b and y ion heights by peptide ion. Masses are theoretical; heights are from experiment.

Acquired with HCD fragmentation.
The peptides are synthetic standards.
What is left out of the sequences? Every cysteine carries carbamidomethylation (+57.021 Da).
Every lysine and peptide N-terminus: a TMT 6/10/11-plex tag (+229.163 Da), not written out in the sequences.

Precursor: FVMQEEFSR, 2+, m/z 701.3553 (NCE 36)
175.119 ... 779 <y1>; 262.151 ... 170 <y2>; 377.239 ... 999 <b1>; 409.219 ... 629 <y3>; 476.307 ... 819 <b2>;
538.262 ... 500 <y4>; 607.348 ... 719 <b3>; 667.305 ... 130 <y5>; 735.406 ... 609 <b4>; 795.363 ... 220 <y6>;
864.449 ... 739 <b5>; 926.404 ... 629 <y7>; 993.491 ... 879 <b6>; 1025.472 ... 759 <y8>; 1140.560 ... 190 <b7>

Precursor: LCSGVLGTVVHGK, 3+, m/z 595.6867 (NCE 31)
285.682 ... 959 <y3++>; 335.216 ... 290 <y4++>; 343.254 ... 50 <b1>; 376.276 ... 190 <y1>; 384.750 ... 70 <y5++>;
433.297 ... 999 <y2>; 435.274 ... 40 <y6++>; 463.785 ... 60 <y7++>; 503.285 ... 30 <b2>; 520.327 ... 40 <y8++>;
570.356 ... 999 <y3>; 641.888 ... 20 <y11++>; 647.338 ... 130 <b4>; 669.424 ... 440 <y4>; 676.882 ... 130 <b11++>;
705.392 ... 50 <b12++>; 721.903 ... 40 <y12++>; 746.407 ... 490 <b5>; 768.493 ... 90 <y5>; 859.491 ... 190 <b6>;
869.541 ... 30 <y6>; 916.512 ... 170 <b7>; 926.562 ... 80 <y7>; 1017.560 ... 290 <b8>; 1039.646 ... 20 <y8>;
1116.628 ... 230 <b9>; 1215.697 ... 280 <b10>

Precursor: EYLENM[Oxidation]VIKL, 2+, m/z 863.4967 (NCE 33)
359.213 ... 999 <b1>; 489.360 ... 899 <y2>; 522.276 ... 709 <b2>; 602.444 ... 549 <y3>; 635.360 ... 549 <b3>;
701.512 ... 260 <y4>; 764.403 ... 689 <b4>; 797.949 ... 849 <b9++>; 848.548 ... 90 <y5>; 878.446 ... 330 <b5>;
962.591 ... 170 <y6>; 1025.481 ... 150 <b6>; 1091.633 ... 150 <y7>; 1124.550 ... 130 <b7>; 1204.717 ... 100 <y8>;
1237.634 ... 140 <b8>; 1367.781 ... 130 <y9>

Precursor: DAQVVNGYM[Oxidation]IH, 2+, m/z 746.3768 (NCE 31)
156.077 ... 999 <y1>; 269.161 ... 240 <y2>; 345.197 ... 90 <b1>; 544.293 ... 150 <b3>; 579.260 ... 10 <y4>;
636.281 ... 30 <y5>; 643.361 ... 260 <b4>; 742.430 ... 260 <b5>; 750.324 ... 30 <y6>; 849.392 ... 10 <y7>;
856.473 ... 110 <b6>; 913.494 ... 160 <b7>; 1076.557 ... 140 <b8>; 1223.593 ... 100 <b9>; 1336.677 ... 70 <b10>

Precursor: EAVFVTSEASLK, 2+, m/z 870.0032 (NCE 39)
359.213 ... 709 <b1>; 376.276 ... 629 <y1>; 430.250 ... 999 <b2>; 489.360 ... 230 <y2>; 529.318 ... 879 <b3>;
576.392 ... 310 <y3>; 647.429 ... 300 <y4>; 676.387 ... 719 <b4>; 775.455 ... 390 <b5>; 776.472 ... 200 <y5>;
863.504 ... 220 <y6>; 876.503 ... 160 <b6>; 963.535 ... 70 <b7>; 964.551 ... 410 <y7>; 1063.620 ... 160 <y8>;
1092.578 ... 120 <b8>; 1163.615 ... 70 <b9>; 1210.688 ... 230 <y9>; 1250.647 ... 60 <b10>; 1309.756 ... 70 <y10>;
1380.794 ... 60 <y11>

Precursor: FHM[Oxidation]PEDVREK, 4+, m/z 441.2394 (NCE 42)
257.652 ... 260 <b2++>; 331.170 ... 30 <b3++>; 331.213 ... 30 <y3++>; 376.276 ... 150 <y1>; 377.239 ... 739 <b1>;
380.748 ... 999 <y4++>; 438.261 ... 80 <y5++>; 502.782 ... 90 <y6++>; 505.318 ... 180 <y2>; 514.298 ... 490 <b2>;
551.309 ... 290 <y7++>; 760.488 ... 10 <y4>

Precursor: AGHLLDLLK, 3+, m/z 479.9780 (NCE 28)
248.147 ... 290 <b3++>; 304.690 ... 519 <b4++>; 358.229 ... 30 <b2>; 361.232 ... 140 <b5++>; 376.276 ... 490 <y1>;
418.745 ... 999 <b6++>; 475.287 ... 170 <b7++>; 489.360 ... 480 <y2>; 495.288 ... 609 <b3>; 531.829 ... 20 <b8++>;
602.444 ... 220 <y3>; 608.372 ... 130 <b4>; 717.471 ... 440 <y4>; 830.555 ... 140 <y5>; 836.483 ... 40 <b6>

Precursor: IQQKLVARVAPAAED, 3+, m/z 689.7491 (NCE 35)
134.045 ... 400 <y1>; 263.087 ... 200 <y2>; 334.124 ... 120 <y3>; 343.254 ... 759 <b1>; 471.313 ... 240 <b2>;
478.818 ... 639 <b4++>; 502.214 ... 879 <y5>; 535.360 ... 679 <b5++>; 573.251 ... 160 <y6>; 584.895 ... 799 <b6++>;
599.371 ... 160 <b3>; 620.413 ... 280 <b7++>; 698.464 ... 320 <b8++>; 734.938 ... 80 <y12++>; 747.998 ... 280 <b9++>;
783.516 ... 599 <b10++>; 798.967 ... 240 <y13++>; 828.421 ... 80 <y8>; 832.043 ... 120 <b11++>; 862.996 ... 679 <y14++>;
867.561 ... 999 <b12++>; 899.458 ... 200 <y9>; 903.080 ... 879 <b13++>; 967.601 ... 120 <b14++>; 998.527 ... 200 <y10>;
1111.611 ... 200 <y11>

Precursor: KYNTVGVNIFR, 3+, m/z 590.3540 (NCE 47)
175.119 ... 999 <y1>; 294.218 ... 210 <b1++>; 322.187 ... 180 <y2>; 375.749 ... 150 <b2++>; 432.771 ... 539 <b3++>;
435.271 ... 90 <y3>; 483.295 ... 669 <b4++>; 532.829 ... 280 <b5++>; 549.314 ... 90 <y4>; 561.340 ... 969 <b6++>;
587.428 ... 80 <b1>; 610.874 ... 130 <b7++>; 648.383 ... 40 <y5>; 667.895 ... 120 <b8++>; 705.404 ... 210 <y6>;
804.473 ... 90 <y7>; 864.534 ... 50 <b3>; 905.520 ... 60 <y8>; 965.582 ... 60 <b4>; 1019.563 ... 50 <y9>;
1064.651 ... 20 <b5>; 1121.672 ... 40 <b6>; 1182.627 ... 50 <y10>

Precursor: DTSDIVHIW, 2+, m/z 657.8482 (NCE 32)
205.097 ... 40 <y1>; 318.181 ... 50 <y2>; 455.240 ... 60 <y3>; 499.261 ... 549 <b7++>; 555.803 ... 80 <b8++>;
648.304 ... 280 <b4>; 761.388 ... 380 <b5>; 860.456 ... 999 <b6>; 997.515 ... 50 <b7>